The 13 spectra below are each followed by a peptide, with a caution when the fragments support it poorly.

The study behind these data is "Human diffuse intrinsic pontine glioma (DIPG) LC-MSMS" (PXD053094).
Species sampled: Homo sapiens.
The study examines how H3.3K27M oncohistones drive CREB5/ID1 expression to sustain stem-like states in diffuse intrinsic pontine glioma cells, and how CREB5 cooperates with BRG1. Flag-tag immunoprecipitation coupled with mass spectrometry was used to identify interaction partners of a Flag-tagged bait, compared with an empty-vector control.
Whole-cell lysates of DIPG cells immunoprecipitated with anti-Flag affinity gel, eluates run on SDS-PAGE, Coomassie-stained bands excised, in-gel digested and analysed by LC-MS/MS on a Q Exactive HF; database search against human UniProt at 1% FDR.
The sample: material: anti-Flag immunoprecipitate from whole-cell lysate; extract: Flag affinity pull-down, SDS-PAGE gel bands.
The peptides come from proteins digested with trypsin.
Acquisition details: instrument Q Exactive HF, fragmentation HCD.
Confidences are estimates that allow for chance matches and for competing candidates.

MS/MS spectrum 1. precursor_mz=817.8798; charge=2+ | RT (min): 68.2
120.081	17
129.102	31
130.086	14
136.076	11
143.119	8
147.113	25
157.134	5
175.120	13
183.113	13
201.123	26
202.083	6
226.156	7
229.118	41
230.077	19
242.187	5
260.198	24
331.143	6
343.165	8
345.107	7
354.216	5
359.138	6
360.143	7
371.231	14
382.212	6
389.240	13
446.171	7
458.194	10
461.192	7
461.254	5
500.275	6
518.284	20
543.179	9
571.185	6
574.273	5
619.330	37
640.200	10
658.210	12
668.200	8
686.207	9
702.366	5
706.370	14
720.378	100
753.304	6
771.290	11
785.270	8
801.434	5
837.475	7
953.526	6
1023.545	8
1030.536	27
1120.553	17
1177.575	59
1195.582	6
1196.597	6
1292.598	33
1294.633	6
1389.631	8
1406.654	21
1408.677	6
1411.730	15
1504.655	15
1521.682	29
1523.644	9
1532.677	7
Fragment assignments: 720.378 (y6), 1177.575 (y11), 229.118 (b2), 619.330 (y5), 1292.598 (y12), 129.102 (y1-H2O), 1521.682 (y14), 201.123 (a2), 147.113 (y1), 260.198 (y2), 1406.654 (y13), 518.284 (y4), 230.077 (int. DN), 1120.553 (y10), 120.081 (imm(F)), 1504.655 (y14-NH3), 371.231 (y3-H2O), 130.086 (y1-NH3), 389.240 (y3), 458.194 (b4), 343.165 (b3), 1023.545 (y9), 1389.631 (y13-NH3), 345.107 (int. DND), 461.192 (int. TTEE), 360.143 (int. TEE), 202.083 (int. DN-CO), 359.138 (int. GD[Dehydrated]GF), 500.275 (y4-H2O), 702.366 (y6-H2O), 801.434 (y7-H2O), 242.187 (y2-H2O)
Ranked matches:
1. IDNDGD[Dehydrated]GFVTTEELK (strong)
Matched intensity: 70%
From protein: Reticulocalbin-1 (RCN1, Q15293)

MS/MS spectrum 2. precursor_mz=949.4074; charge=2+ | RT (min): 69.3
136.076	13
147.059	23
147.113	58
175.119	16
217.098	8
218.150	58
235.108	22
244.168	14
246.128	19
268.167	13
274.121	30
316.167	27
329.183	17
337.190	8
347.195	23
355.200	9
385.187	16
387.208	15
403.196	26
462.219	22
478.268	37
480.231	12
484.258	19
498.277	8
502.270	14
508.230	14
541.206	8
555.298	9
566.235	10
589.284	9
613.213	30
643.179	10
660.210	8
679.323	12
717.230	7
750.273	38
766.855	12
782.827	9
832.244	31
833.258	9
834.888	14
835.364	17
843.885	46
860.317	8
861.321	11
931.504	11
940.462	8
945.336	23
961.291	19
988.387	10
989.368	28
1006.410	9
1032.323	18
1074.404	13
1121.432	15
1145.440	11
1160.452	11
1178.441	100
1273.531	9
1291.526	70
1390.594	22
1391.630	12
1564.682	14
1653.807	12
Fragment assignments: 1178.441 (y10), 1291.526 (y11), 218.150 (y2), 147.113 (y1), 750.273 (y6), 274.121 (int. VC[Propionamide]), 613.213 (y5), 989.368 (y8-NH3), 316.167 (b3-H2O), 347.195 (y3), 1390.594 (y12), 235.108 (b2), 462.219 (y4), 246.128 (int. VC[Propionamide]-CO), 329.183 (y3-H2O), 1121.432 (y9), 387.208 (int. C[Propionamide]VL), 508.230 (b4), 480.231 (a4), 861.321 (y7-NH3), 988.387 (y8-H2O), 1273.531 (y11-H2O), 782.827 (y13++), 589.284 (b5-H2O), 860.317 (y7-H2O), 217.098 (b2-H2O)
Ranked matches:
1. FSVC[Propionamide]VLGDQQHC[Trioxidation]DEAK (strong)
Matched intensity: 54%
From protein: Large ribosomal subunit protein uL1 (RPL10A, P62906)

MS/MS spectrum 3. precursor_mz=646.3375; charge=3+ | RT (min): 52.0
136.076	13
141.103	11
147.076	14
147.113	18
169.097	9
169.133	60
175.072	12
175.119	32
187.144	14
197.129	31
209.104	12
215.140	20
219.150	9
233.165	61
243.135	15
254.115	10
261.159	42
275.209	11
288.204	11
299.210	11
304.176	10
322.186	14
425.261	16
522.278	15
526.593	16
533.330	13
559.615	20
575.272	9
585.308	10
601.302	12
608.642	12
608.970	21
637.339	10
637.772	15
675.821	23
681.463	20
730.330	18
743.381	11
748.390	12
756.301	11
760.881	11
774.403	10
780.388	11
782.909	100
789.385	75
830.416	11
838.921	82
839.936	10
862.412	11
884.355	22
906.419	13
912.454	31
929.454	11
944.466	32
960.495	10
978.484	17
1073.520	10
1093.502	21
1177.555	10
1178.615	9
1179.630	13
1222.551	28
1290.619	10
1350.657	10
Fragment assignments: 838.921 (y15++), 789.385 (y14++), 233.165 (a2), 261.159 (b2), 175.119 (y1), 912.454 (y16++), 559.615 (y15+++), 526.593 (y14+++), 608.642 (y16+++), 780.388 (y14-H2O++)
Ranked matches:
1. IFVEASLNGGC[Propionamide]KSQEKR (moderate)

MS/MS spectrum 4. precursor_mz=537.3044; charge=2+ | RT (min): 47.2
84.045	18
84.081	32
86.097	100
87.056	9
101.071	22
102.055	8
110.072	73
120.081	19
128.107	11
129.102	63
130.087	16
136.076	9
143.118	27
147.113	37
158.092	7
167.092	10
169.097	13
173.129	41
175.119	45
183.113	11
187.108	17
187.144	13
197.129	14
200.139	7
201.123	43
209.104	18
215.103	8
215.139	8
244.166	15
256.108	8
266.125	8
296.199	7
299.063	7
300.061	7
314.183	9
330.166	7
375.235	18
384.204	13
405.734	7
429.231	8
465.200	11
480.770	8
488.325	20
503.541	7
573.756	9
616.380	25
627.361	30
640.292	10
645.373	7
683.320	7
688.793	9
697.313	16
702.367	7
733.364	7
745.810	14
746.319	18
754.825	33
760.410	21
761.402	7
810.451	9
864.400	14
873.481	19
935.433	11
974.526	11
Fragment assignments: 86.097 (imm(L/I)), 129.102 (y1-H2O), 201.123 (b2), 173.129 (a2), 147.113 (y1), 84.081 (imm(K-NH3)), 760.410 (y6), 873.481 (y7), 130.087 (y1-NH3), 244.166 (y2), 183.113 (b2-H2O), 974.526 (y8), 429.231 (b4), 645.373 (y5), 296.199 (b3-H2O), 330.166 (int. TLD)
Ranked matches:
1. VTLDW[Oxidation]AKPK (moderate)

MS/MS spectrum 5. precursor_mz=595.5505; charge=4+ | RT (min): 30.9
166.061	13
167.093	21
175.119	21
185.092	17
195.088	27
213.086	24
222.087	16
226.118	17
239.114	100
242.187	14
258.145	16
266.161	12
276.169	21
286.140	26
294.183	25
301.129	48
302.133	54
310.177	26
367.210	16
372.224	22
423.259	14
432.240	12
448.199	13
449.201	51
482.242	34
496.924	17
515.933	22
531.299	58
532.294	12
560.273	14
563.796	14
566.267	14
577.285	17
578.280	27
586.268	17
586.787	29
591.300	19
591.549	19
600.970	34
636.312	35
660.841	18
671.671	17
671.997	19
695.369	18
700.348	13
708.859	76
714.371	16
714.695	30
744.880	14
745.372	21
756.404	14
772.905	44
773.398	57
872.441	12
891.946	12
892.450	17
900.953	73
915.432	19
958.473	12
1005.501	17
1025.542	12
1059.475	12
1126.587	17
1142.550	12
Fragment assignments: no assignments
Ranked matches: none found

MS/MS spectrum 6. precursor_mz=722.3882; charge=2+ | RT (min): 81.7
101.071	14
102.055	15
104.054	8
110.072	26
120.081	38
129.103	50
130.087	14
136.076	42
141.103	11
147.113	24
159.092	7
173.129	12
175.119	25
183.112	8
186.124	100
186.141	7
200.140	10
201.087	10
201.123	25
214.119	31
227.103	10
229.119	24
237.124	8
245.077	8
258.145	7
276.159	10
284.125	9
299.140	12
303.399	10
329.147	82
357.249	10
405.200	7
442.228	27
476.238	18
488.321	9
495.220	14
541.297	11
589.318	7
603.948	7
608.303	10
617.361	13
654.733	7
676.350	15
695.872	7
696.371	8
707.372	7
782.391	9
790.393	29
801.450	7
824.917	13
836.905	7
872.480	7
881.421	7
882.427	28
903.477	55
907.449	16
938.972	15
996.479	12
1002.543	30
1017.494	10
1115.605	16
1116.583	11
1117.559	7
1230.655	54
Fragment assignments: 186.124 (a2), 329.147 (b3), 903.477 (y8), 1230.655 (y11), 129.103 (y1-H2O), 214.119 (b2), 1002.543 (y9), 790.393 (y7), 442.228 (b4), 201.123 (int. SL), 229.119 (int. DL), 147.113 (y1), 476.238 (y4), 102.055 (imm(E)), 676.350 (y6), 130.087 (y1-NH3), 173.129 (int. SL-CO), 541.297 (b5), 201.087 (int. AE), 183.112 (int. SL-H2O), 589.318 (y5), 405.200 (y3), 258.145 (y2-H2O)
Ranked matches:
1. [Carbamidomethyl]-GVDLVLNSLAEEK (moderate)

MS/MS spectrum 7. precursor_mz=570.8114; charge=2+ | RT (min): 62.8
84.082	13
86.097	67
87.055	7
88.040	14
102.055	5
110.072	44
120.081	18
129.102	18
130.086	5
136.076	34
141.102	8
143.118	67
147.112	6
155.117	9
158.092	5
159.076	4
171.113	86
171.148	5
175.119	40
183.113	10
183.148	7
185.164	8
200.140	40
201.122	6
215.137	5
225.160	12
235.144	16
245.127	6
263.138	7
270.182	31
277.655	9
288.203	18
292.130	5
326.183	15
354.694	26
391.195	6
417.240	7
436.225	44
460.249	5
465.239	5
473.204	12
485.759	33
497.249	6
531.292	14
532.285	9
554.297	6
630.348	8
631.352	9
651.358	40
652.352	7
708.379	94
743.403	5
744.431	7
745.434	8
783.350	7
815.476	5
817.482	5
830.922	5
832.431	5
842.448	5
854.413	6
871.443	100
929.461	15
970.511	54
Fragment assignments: 871.443 (y7), 708.379 (y6), 171.113 (b2), 143.118 (a2), 86.097 (imm(L/I)), 970.511 (y8), 436.225 (y7++), 110.072 (imm(H)), 175.119 (y1), 651.358 (y5), 136.076 (imm(Y)), 485.759 (y8++), 270.182 (b3), 354.694 (y6++), 288.203 (y2), 235.144 (int. VY-CO), 326.183 (y5++), 263.138 (int. VY), 854.413 (y7-NH3), 102.055 (imm(E)), 158.092 (y1-NH3)
Ranked matches:
1. AVVYGPHEIR (very strong)
Matched intensity: 69%
From protein: Exosome complex component RRP41 (EXOSC4, Q9NPD3)
Cleavage: one end was not made by the enzyme

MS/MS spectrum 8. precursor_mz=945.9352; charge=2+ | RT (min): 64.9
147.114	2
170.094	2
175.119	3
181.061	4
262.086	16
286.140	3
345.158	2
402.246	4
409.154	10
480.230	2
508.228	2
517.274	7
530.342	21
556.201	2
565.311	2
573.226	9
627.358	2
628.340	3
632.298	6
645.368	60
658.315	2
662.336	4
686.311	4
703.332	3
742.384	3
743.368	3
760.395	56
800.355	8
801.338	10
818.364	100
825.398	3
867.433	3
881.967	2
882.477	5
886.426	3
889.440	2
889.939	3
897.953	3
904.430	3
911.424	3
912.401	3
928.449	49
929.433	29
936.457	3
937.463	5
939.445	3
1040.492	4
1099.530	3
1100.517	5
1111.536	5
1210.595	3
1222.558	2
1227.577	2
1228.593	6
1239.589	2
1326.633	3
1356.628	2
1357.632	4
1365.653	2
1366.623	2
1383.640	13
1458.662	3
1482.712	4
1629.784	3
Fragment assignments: 262.086 (b2), 1383.640 (y13), 409.154 (b3), 1111.536 (y10), 1482.712 (y14), 1040.492 (y9), 662.336 (y6), 1629.784 (y15), 825.398 (y7), 1326.633 (y12), 939.445 (y8), 345.158 (b3-CH4SO), 1366.623 (y13-NH3), 508.228 (b4), 1365.653 (y13-H2O), 1239.589 (y11), 1222.558 (y11-NH3), 147.114 (y1), 480.230 (a4)
Ranked matches:
1. NM[Oxidation]FVGSQATNYGEDLTK (strong)
Matched intensity: 15%
From protein: Reticulocalbin-1 (RCN1, Q15293)
Cleavage: one end was not made by the enzyme

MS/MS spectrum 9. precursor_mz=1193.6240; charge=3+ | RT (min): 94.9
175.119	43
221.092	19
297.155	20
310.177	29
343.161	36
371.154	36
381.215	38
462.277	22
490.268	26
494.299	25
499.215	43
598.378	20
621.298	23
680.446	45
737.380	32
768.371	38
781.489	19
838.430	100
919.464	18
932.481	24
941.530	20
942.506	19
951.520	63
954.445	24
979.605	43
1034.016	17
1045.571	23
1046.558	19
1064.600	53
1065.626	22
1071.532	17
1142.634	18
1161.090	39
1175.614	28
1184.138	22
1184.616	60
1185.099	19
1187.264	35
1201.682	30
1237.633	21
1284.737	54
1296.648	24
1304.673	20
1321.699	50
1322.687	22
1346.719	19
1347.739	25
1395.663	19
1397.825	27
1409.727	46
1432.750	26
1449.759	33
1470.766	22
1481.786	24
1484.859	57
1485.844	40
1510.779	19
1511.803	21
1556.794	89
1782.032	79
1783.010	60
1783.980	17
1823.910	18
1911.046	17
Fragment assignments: 838.430 (y7), 1556.794 (b14), 951.520 (y8), 1064.600 (y9), 1321.699 (y11), 1409.727 (b13), 381.215 (y3), 1187.264 (precursor-H2O+++), 1449.759 (y12), 737.380 (y6), 310.177 (y2), 1432.750 (y12-NH3), 490.268 (b5), 494.299 (y4), 1296.648 (b12), 621.298 (int. PHSGEI), 1304.673 (y11-NH3), 221.092 (b2)
Ranked matches:
1. GYVGLIWPHSGEIFPTSSSLQQELITNELAYK isolated at M+1 (strong)
Matched intensity: 35%
From protein: Dystonin (DST, Q03001)

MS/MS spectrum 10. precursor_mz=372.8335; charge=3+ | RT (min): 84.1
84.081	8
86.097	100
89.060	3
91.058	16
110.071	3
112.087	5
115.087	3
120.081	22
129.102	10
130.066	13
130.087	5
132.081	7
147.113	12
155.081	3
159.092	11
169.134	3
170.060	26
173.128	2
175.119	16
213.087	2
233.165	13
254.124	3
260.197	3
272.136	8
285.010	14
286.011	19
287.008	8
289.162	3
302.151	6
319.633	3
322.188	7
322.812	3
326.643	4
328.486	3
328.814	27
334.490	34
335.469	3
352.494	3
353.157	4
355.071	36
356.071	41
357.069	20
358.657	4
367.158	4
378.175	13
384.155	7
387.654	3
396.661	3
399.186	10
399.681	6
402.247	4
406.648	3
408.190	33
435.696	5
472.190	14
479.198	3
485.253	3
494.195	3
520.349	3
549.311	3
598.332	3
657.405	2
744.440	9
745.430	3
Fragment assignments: no assignments
Ranked matches: no peptide assigned

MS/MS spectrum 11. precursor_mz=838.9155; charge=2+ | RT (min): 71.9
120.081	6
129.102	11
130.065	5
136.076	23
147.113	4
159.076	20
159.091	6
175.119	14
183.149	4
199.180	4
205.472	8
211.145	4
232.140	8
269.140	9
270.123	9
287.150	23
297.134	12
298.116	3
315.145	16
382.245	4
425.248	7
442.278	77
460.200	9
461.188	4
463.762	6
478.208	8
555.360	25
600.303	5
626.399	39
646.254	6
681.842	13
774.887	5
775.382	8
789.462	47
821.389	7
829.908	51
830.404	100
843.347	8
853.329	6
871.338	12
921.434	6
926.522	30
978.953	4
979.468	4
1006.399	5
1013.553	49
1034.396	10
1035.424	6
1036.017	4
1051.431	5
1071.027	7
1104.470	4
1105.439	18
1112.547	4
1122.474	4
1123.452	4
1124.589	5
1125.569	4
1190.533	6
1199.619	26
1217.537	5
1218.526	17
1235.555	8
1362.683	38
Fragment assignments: no assignments
Ranked matches: unassigned

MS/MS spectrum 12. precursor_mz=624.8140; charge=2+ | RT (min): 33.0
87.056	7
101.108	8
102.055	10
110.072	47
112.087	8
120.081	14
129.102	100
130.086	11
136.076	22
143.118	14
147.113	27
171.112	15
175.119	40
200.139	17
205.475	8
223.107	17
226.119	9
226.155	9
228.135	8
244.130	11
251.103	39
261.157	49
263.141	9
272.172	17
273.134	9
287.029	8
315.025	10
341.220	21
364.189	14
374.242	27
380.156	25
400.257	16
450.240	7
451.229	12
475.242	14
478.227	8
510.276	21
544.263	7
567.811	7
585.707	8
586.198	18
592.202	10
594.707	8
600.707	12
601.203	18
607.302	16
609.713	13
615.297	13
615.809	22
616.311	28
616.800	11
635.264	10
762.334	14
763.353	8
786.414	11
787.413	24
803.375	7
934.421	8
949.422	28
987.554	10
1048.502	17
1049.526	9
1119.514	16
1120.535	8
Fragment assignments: 175.119 (y1), 949.422 (y8), 200.139 (b2), 102.055 (imm(E)), 635.264 (y5), 101.108 (a1), 112.087 (imm(R-NH3)), 87.056 (imm(N))
Ranked matches:
1. KAVSNLDEESR isolated at M+1 (strong)
Matched intensity: 12%
From protein: NHS-like protein 1 (NHSL1, Q5SYE7)

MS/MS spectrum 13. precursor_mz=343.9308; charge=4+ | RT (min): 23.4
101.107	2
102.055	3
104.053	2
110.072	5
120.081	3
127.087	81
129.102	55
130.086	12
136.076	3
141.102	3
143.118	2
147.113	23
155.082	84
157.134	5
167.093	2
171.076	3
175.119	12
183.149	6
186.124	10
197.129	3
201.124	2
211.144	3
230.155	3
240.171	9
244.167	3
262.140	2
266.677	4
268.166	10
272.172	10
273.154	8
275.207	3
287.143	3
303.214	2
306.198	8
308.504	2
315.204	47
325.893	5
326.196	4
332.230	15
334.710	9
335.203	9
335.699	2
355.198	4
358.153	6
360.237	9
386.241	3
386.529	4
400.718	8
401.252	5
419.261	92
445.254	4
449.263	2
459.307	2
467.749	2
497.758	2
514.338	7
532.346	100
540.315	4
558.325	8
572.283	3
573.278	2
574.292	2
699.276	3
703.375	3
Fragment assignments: 175.119 (y1), 360.237 (y3), 273.154 (b2), 400.718 (y7++), 110.072 (imm(H)), 136.076 (imm(Y)), 703.375 (y6), 102.055 (imm(E)), 287.143 (b4++), 230.155 (y4++), 573.278 (b4), 101.107 (imm(K)), 303.214 (y2), 459.307 (y4)
Ranked matches:
1. [Carbamidomethyl]-SKYHPDEVGKR (very weak)